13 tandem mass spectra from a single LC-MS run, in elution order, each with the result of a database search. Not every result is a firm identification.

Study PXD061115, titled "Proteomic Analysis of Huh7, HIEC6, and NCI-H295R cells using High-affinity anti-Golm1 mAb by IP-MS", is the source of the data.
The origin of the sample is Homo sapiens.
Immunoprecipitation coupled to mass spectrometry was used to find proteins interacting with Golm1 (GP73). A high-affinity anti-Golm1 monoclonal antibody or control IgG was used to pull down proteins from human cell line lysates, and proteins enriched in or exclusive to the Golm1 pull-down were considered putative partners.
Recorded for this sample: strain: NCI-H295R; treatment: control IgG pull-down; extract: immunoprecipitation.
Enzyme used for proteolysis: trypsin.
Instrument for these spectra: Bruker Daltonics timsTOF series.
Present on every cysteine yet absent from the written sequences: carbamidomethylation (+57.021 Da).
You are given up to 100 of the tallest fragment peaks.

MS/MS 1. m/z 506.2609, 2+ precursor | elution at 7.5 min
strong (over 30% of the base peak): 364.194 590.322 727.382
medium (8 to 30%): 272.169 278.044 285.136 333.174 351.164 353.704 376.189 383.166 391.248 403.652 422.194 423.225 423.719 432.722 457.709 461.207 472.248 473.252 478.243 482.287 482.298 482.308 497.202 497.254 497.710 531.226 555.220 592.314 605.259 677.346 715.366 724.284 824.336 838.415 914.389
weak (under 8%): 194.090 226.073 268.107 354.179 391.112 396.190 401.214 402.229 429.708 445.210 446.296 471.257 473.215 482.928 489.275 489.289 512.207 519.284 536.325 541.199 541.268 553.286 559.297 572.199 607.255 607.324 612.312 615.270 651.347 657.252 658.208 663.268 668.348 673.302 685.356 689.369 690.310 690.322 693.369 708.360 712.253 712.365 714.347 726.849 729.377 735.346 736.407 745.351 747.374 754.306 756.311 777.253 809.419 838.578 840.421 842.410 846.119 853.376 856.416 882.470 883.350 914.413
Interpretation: FHHTIGGSR (medium)
Assignments:
- 727.38: y7
- 590.32: y6
- 364.19: y7^2
- 497.25: precursor-H2O^2
- 422.19: b3
- 285.14: b2
- 423.72: y8-H2O^2
- 376.19: y4
- 432.72: y8^2
- 472.25: y5-NH3
- 489.28: y5

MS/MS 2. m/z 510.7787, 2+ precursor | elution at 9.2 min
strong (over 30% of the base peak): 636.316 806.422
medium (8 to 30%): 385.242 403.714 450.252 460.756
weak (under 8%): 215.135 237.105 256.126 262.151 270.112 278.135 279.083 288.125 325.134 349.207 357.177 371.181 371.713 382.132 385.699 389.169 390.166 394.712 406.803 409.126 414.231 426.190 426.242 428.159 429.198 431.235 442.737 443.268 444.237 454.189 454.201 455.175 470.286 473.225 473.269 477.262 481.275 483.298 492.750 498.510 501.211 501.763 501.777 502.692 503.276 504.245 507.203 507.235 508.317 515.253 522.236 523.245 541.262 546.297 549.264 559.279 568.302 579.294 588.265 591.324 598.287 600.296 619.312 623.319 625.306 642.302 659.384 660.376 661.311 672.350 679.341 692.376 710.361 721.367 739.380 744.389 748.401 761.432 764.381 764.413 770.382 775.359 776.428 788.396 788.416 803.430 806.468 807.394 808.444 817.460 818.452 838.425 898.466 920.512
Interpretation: TLK[+42.0106]GETTTK (fairly high)
Matched intensity: 53%
Organism: Streptococcus sp.
Residues the ladder does not order: T1-L2, T7-K9
Assignments:
- 806.42: y7
- 636.32: y6
- 403.71: y7^2
- 385.24: b3
- 450.25: y4
- 579.29: y5
- 788.42: y7-H2O
- 501.78: precursor-H2O^2
- 215.14: b2
- 672.35: b6
- 394.71: y7-H2O^2
- 349.21: y3

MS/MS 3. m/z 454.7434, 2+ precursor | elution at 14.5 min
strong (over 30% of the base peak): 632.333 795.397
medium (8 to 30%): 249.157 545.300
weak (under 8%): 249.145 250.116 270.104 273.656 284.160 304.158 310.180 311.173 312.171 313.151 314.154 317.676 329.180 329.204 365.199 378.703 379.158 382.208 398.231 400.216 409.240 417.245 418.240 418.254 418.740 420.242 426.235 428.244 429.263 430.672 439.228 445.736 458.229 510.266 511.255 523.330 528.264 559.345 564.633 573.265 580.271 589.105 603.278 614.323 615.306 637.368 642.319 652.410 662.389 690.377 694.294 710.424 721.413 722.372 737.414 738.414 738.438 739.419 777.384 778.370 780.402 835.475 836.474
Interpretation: LYSQLER (fairly high)
Matched intensity: 68%
Residues the ladder does not order: E6-R7
Assignments:
- 632.33: y5
- 795.40: y6
- 545.30: y4
- 249.16: a2
- 400.22: y3-NH3
- 614.32: y5-H2O
- 417.25: y3
- 777.38: y6-H2O
- 445.74: precursor-H2O^2
- 304.16: y2
- 778.37: y6-NH3
- 329.18: int. SQL
- 615.31: y5-NH3
- 379.16: int. YSQ

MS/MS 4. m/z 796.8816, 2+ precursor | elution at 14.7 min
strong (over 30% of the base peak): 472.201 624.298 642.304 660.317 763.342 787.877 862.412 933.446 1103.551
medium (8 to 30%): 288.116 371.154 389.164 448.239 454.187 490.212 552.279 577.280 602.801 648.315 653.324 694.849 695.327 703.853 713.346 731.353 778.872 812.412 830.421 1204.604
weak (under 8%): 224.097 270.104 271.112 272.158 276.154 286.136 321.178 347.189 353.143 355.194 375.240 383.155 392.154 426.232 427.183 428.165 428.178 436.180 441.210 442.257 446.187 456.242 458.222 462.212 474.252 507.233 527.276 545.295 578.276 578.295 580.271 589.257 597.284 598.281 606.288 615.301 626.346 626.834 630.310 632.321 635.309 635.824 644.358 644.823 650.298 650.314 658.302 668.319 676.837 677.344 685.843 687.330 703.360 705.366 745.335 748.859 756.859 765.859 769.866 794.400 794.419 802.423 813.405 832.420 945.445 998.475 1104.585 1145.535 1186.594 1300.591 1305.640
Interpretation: GETTTK[+42.0106]AVDAETAEK (high)
Matched intensity: 76%
Organism: Streptococcus sp.
Residues the ladder does not order: G1-E2, E14-K15
Assignments:
- 933.45: y9
- 763.34: y7
- 862.41: y8
- 1103.55: y10
- 660.32: b6
- 787.88: precursor-H2O^2
- 642.30: b6-H2O
- 472.20: b5-H2O
- 731.35: b7
- 648.32: y6
- 703.85: y13^2
- 371.15: b4-H2O
- 653.32: y12^2
- 602.80: y11^2
- 1204.60: y11
- 830.42: b8
- 577.28: y5
- 713.35: b7-H2O
- 448.24: y4
- 812.41: b8-H2O
- 288.12: b3
- 389.16: b4
- 490.21: b5
- 552.28: y10^2
- 694.85: y13-H2O^2
- 276.15: y2
- 347.19: y3
- 458.22: y9-H2O^2
- 456.24: int. K[+42.0106]AVD
- 474.25: int. TTTK[+42.0106]
- 1145.54: b11
- 632.32: a6
- 286.14: int. AVD
- 270.10: b3-H2O
- 272.16: int. TK[+42.0106]
- 802.42: a8
- 745.34: y7-H2O
- 945.45: b9
- 1305.64: y12
- 703.36: a7
- 998.48: b10-H2O
- 1186.59: y11-H2O
- 630.31: y6-H2O
- 650.30: b13-H2O^2
- 1300.59: b13-NH3

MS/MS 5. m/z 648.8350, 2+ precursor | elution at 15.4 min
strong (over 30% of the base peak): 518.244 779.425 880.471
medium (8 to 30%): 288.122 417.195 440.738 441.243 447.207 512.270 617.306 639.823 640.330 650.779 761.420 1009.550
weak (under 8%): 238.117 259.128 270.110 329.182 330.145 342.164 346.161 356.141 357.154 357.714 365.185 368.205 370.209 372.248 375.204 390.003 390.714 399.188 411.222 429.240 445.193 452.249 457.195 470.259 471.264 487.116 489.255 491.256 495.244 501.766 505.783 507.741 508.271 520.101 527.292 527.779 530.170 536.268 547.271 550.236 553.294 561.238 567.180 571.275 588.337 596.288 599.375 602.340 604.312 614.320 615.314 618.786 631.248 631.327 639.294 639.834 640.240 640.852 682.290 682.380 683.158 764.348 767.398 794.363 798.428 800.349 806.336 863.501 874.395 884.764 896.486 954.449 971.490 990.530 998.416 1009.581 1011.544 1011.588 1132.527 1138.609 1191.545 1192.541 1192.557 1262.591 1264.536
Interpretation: no peptide assigned

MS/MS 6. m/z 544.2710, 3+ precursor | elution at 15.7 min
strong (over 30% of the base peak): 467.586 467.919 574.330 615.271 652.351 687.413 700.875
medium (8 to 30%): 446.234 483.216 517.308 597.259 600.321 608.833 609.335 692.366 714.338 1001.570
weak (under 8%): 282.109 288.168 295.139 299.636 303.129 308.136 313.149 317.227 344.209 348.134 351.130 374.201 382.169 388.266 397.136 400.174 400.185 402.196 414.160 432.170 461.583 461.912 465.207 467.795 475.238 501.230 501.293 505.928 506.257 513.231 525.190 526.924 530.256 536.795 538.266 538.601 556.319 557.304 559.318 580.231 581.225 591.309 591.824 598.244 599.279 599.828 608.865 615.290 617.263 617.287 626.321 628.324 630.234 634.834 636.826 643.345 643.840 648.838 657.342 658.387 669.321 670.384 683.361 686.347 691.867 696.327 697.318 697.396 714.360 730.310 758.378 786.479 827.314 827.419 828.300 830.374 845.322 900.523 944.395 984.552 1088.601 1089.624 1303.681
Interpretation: DDPSQSTNVLGEAK[+42.0106]K (medium); alternatively DDPSQSTNVLGEAKK[+42.0106] (very low)
Organism: Staphylococcus aureus
Assignments under the best match:
- 574.33: y5
- 687.41: y6
- 700.88: y13^2
- 467.92: y13^3+i
- 467.59: y13^3
- 652.35: y12^2
- 609.34: y11^2+i
- 608.83: y11^2
- 692.37: y13-NH3^2
- 600.32: y11-NH3^2
- 517.31: y4
- 1001.57: y9
- 786.48: y7
- 643.84: y12-NH3^2
- 643.35: y12-H2O^2
- 344.21: y6^2
- 599.83: y11-H2O^2
- 1088.60: y10
- 900.52: y8
- 556.32: y5-H2O
- 303.13: int. SQS
- 691.87: y13-H2O^2
- 400.19: int. PSQS
- 501.29: y9^2
- 557.30: y5-NH3
- 827.31: b8-H2O
- 944.40: b9
- 630.23: b6
- 501.23: int. PSQST
- 758.38: y14^2
- 845.32: b8
- 538.60: precursor-NH3^3
- 397.14: b4-H2O
- 525.19: b5-H2O
- 670.38: y6-NH3
- 538.27: precursor-H2O^3
- 505.93: y14^3
- 1303.68: y12
- 984.55: y9-NH3
- 828.30: b8-NH3

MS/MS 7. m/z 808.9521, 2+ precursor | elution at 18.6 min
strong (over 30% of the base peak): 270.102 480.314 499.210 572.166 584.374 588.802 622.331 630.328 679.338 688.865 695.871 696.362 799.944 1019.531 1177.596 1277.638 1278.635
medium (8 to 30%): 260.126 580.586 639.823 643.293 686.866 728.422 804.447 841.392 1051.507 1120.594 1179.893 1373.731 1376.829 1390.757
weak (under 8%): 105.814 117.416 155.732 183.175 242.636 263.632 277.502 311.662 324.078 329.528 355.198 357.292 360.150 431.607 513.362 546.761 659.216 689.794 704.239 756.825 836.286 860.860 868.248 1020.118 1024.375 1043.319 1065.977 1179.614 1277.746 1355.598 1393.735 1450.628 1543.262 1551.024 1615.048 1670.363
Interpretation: unassigned

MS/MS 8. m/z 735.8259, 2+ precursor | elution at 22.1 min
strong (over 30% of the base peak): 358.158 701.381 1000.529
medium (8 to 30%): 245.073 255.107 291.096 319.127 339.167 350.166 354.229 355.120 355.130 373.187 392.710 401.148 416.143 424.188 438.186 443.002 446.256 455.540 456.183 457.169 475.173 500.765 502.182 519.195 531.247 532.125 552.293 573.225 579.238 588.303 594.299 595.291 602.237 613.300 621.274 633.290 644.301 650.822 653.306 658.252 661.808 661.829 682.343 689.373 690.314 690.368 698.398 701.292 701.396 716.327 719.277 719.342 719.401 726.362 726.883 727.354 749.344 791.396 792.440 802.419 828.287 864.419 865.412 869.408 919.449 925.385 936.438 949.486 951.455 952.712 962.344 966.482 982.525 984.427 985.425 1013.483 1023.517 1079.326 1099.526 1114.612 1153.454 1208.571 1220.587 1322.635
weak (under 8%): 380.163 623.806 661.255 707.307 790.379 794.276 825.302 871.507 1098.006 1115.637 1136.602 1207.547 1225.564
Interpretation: not identified

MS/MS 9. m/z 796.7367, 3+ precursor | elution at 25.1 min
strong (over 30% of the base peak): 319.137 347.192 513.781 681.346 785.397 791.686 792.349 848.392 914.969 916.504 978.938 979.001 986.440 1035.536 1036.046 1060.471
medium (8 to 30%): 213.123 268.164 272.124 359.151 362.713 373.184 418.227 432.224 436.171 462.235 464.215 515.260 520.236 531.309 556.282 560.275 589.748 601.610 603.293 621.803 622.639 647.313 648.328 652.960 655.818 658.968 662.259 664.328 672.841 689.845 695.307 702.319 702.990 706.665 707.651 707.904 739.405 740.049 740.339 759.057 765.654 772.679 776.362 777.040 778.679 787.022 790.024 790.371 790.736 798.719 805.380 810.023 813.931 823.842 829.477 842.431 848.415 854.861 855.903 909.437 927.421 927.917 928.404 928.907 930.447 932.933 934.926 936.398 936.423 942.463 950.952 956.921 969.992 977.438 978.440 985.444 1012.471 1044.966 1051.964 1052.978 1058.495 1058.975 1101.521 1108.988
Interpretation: NGFIQSLK[+42.0106]DDPSQSANLLAEAK (fairly high)
Matched intensity: 30%
Organism: Staphylococcus aureus
Residues the ladder does not order: N1-F3, L7-Q13, A15-L17, E20-K22
Assignments:
- 319.14: b3
- 979.00: y18^2
- 1036.05: y19^2+i
- 914.97: y17^2
- 1035.54: y19^2
- 916.50: y9
- 347.19: y3
- 513.78: y10-H2O^2
- 829.48: y8
- 647.31: b6
- 790.74: precursor-H2O^3
- 531.31: y5
- 432.22: b4
- 418.23: y4
- 272.12: int. AEA
- 560.28: b5
- 969.99: y18-H2O^2

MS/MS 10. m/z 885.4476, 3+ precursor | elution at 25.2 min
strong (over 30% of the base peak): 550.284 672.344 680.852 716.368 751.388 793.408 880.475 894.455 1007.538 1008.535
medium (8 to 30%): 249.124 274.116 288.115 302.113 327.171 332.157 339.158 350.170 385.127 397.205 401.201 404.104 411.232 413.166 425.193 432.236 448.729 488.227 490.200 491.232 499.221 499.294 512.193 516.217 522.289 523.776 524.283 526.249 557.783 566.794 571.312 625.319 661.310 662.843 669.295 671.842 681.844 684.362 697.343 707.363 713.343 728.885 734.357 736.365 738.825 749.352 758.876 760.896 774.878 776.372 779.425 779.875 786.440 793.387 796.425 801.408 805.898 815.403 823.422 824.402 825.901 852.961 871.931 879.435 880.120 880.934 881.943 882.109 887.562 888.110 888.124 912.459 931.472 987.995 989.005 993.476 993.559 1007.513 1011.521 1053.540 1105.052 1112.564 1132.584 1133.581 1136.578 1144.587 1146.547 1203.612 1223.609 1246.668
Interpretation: no confident match

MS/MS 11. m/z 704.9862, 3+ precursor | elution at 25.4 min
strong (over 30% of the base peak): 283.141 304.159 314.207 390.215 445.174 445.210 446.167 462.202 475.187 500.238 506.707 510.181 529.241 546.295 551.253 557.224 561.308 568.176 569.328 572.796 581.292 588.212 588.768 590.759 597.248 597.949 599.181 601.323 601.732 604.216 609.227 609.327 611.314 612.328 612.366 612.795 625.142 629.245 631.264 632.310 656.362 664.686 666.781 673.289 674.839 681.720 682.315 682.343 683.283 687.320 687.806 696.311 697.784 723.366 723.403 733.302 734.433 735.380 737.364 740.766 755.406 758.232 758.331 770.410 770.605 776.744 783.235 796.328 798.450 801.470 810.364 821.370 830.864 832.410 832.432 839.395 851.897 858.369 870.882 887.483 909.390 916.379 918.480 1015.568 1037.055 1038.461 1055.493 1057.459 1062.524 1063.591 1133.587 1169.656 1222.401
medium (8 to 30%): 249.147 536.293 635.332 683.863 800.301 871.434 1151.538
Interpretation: no peptide assigned

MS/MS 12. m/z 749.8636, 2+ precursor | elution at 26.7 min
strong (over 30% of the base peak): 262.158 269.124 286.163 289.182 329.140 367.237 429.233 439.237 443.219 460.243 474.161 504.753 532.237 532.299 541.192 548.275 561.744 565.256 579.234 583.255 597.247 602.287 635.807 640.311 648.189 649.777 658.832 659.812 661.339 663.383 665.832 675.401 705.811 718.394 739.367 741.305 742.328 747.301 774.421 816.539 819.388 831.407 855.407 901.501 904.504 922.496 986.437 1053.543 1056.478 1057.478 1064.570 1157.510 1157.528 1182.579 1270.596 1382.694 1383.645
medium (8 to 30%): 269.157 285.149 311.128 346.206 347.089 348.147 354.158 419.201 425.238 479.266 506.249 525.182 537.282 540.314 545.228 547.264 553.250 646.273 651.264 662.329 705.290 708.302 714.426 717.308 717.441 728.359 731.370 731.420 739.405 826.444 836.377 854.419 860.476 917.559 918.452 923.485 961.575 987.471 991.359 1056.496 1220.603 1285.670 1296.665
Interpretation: EVITAMDVMQFSK (medium)
Assignments:
- 640.31: y5
- 635.81: y11^2
- 739.37: y6
- 1056.48: y9
- 1270.60: y11
- 742.33: b7-H2O
- 1157.53: y10
- 836.38: y7-H2O
- 425.24: b4-H2O
- 854.42: y7
- 419.20: y7-NH3^2

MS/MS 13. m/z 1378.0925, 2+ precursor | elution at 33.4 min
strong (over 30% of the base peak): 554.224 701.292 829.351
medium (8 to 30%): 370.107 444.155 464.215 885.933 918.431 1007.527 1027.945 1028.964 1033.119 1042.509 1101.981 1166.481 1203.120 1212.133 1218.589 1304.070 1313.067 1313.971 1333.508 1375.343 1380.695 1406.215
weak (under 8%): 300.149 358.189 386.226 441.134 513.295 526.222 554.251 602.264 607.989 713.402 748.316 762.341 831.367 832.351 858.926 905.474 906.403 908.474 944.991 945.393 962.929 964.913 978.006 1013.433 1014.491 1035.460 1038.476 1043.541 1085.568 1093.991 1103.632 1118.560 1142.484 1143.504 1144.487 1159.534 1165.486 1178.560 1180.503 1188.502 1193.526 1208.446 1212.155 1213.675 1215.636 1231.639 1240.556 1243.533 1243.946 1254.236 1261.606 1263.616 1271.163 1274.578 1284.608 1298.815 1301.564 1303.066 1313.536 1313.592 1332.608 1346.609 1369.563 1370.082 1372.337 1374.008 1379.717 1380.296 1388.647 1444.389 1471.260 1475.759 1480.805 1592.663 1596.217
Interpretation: unidentified